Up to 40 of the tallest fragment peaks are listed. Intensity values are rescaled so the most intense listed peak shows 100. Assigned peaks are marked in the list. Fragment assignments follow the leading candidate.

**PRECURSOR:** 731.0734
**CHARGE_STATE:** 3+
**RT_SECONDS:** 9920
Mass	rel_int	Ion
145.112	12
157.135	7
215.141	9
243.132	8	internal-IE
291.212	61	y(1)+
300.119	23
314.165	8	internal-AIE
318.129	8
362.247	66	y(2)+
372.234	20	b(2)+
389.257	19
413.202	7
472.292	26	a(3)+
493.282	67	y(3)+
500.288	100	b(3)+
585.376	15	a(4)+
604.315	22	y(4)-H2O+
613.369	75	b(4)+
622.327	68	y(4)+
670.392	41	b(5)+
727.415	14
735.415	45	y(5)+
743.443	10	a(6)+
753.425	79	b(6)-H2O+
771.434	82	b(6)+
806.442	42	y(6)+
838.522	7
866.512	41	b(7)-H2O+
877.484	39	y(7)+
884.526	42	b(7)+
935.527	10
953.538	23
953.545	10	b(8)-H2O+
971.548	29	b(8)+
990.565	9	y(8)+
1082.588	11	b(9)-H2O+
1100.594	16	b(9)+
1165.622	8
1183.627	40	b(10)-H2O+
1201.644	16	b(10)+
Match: (itraq4)-LNQIGTLSETLAAIEMAK(itraq4) (confidence 99%)
Modified residues: an iTRAQ 4-plex tag on the N-terminus and an iTRAQ 4-plex tag on K18 | Error: -8.6 ppm | Backbone bonds with an ion: 16 of 17 | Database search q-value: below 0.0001 | Protein match: Enolase (eno, B5EPM7) | Residues: 337-354 | Precursor neutral mass: 2190.198 Da

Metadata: Sample source (organism): Acidithiobacillus ferrooxidans ATCC 53993. Conditions of this sample: strain: ATCC 53993; material: cells; itraq mix: control (114), adapted to 100 mM CdSO4 (115), 60 min shock in 75 mM CdSO4 (116). The digest was prepared with trypsin. Analysis was carried out on TripleTOF 5600.